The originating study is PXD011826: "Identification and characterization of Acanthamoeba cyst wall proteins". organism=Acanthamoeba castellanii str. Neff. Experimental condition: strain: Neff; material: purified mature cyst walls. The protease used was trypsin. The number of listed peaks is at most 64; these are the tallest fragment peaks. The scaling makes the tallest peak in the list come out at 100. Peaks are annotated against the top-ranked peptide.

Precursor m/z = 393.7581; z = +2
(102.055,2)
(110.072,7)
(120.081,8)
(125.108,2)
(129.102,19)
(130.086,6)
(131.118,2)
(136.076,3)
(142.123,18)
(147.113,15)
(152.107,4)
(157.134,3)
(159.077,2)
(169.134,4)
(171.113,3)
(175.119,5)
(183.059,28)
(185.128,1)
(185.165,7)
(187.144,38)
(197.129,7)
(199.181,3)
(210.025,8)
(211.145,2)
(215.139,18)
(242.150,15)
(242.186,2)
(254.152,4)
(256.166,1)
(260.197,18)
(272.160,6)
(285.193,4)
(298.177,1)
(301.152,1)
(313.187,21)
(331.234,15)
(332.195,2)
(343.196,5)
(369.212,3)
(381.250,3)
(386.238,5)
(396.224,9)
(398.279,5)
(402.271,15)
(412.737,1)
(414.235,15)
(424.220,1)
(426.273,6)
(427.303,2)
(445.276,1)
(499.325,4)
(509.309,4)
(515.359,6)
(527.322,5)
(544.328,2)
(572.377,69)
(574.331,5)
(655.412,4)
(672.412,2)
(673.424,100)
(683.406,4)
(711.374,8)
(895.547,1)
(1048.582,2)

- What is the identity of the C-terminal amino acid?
  Lysine, symbol K.

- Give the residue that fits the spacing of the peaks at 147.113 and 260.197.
  A residue mass of 113.084, that of leucine or isoleucine (L/I), matches the observed gap of 113.084.

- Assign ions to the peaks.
  147.11 y1 +K, 260.20 y2 +L, 331.23 y3 +A, 402.27 y4 +A, 515.36 y5 +L, 572.38 y6 +G, 673.42 y7 +T, 215.14 b2 +IT, 272.16 b3 +G, 527.32 b6 +LAA, 129.10 y1-H2O, 130.09 y1-NH3, 242.19 y2-H2O, 655.41 y7-H2O, 197.13 b2-H2O, 254.15 b3-H2O, 509.31 b6-H2O, 187.14 a2, 499.33 a6, 157.13 LA-CO internal, 159.08 TG internal, 171.11 GL internal, 185.13 LA internal, 242.15 GLA internal, 256.17 LAA internal, 313.19 GLAA internal, 343.20 TGLA internal

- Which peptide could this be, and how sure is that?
  ITGLAALK [almost certain]

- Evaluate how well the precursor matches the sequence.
  Against the calculated m/z of 393.7578, the error is +0.7 ppm.

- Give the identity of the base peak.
  m/z 673.424 is labelled y7, which refers to the last 7 residues (TGLAALK), charge 1+.

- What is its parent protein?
  T-complex protein 1 subunit epsilon (ACA1_292900, L8HIH5), residues 24 to 31.

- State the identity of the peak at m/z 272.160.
  It is b3 at m/z 272.160: the first 3 residues (ITG), charge 1+.